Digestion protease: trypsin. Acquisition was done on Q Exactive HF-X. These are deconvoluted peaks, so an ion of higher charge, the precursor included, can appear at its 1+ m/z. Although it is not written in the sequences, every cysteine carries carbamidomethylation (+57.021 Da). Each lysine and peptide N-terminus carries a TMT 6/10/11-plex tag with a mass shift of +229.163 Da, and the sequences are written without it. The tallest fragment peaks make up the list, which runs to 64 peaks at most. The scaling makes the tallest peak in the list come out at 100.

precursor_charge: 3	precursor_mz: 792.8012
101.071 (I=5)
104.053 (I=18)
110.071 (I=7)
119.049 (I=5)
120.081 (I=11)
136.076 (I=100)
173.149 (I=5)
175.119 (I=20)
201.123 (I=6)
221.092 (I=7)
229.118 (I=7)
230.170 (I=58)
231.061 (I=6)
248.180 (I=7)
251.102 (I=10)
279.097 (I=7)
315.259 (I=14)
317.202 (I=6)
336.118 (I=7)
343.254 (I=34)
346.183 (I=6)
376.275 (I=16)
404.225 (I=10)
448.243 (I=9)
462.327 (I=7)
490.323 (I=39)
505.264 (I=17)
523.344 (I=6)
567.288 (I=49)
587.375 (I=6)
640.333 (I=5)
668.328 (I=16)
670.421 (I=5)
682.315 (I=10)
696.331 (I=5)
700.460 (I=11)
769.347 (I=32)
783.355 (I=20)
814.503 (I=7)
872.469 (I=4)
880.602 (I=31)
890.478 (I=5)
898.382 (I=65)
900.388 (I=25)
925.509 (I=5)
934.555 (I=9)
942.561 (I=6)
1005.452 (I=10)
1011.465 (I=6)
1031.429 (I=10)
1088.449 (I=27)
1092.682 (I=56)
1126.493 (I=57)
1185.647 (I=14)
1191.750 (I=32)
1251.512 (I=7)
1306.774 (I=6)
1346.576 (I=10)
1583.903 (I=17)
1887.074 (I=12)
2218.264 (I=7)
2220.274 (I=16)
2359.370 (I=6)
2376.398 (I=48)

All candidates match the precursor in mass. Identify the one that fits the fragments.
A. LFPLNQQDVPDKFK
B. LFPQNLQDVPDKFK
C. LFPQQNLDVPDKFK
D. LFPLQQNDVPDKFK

LFPLNQQDVPDKFK, candidate A.

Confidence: 0.99
Peaks accounted for: 101.071 = Imm-Q | 120.081 = Imm-F | 230.170 = tag ion | 315.259 = a1+ | 343.254 = b1+ | 376.275 = y1+ | 462.327 = a2+ | 490.323 = b2+ | 523.344 = y2+ | 587.375 = b3+ | 696.331 = int PLNQQD | 700.460 = b4+ | 814.503 = b5+ | 880.602 = y3+ | 942.561 = b6+ | 1092.682 = y5+ | 1185.647 = b8+ | 1191.750 = y6+ | 1306.774 = y7+ | 1887.074 = y12+ | 2376.398 = parent+